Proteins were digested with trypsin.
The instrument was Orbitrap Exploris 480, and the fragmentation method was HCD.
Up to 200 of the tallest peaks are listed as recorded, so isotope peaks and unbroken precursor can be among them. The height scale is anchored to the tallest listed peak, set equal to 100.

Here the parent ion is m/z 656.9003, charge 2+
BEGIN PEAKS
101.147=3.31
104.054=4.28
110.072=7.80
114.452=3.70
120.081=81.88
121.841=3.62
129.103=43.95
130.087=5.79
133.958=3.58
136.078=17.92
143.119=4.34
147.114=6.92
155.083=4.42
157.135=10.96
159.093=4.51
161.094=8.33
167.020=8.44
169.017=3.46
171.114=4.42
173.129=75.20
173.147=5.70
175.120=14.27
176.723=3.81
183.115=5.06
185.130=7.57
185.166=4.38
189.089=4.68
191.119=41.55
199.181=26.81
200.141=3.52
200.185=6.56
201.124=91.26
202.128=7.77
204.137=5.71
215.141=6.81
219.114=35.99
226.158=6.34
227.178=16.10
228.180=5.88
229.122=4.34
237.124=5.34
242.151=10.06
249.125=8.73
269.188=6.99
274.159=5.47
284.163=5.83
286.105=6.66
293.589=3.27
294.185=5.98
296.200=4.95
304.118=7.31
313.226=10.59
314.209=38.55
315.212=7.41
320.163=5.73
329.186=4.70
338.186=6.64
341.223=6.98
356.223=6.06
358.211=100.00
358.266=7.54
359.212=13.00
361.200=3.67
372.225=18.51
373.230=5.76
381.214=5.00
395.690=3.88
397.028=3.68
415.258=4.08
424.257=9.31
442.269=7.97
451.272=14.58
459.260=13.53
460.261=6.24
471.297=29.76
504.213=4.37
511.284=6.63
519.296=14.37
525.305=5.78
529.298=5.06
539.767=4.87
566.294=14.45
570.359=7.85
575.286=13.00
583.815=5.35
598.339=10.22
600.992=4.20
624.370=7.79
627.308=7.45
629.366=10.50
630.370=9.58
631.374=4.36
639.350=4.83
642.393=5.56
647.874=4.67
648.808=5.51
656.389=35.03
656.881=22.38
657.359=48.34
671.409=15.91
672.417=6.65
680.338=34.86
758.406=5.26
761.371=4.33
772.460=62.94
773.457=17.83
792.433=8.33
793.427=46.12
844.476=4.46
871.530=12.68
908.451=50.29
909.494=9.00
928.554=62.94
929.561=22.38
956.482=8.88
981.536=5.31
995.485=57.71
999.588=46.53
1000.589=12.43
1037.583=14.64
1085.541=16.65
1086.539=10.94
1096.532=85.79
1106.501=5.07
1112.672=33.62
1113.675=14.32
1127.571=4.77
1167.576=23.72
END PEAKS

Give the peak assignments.
129.103 y_1-H2O; 130.087 y_1-NH3; 147.114 y_1; 173.129 a_2; 183.115 b_2-H2O; 201.124 b_2; 202.128 b_2 M+1; 204.137 y_2; 242.151 int. LAG; 296.200 b_3-H2O; 314.209 b_3; 315.212 b_3 M+1; 329.186 int. AGVT; 341.223 int. VLAG; 358.211 y_4; 359.212 y_4 M+1; 415.258 int. TTVL; 424.257 b_5-H2O; 442.269 b_5; 471.297 y_5; 570.359 y_6; 624.370 b_7-H2O; 642.393 b_7; 671.409 y_7; 672.417 y_7 M+1; 772.460 y_8; 773.457 y_8 M+1; 871.530 y_9; 928.554 y_10; 929.561 y_10 M+1; 999.588 y_11; 1000.589 y_11 M+1; 1112.672 y_12; 1113.675 y_12 M+1

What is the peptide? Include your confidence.
TVLAGVTTVLPGGK
Probability: 99%
Lower-ranked matches: none in contention
Probable co-eluting peptide: FATSDLNDLYR, charge 2, m/z 657.82; its peaks: 175.120 y_1; 219.114 b_2; 320.163 b_3; 338.186 y_2; 451.272 y_3; 566.294 y_4; 680.338 y_5; 793.427 y_6; 908.451 y_7; 995.485 y_8; 1096.532 y_9; 1167.576 y_10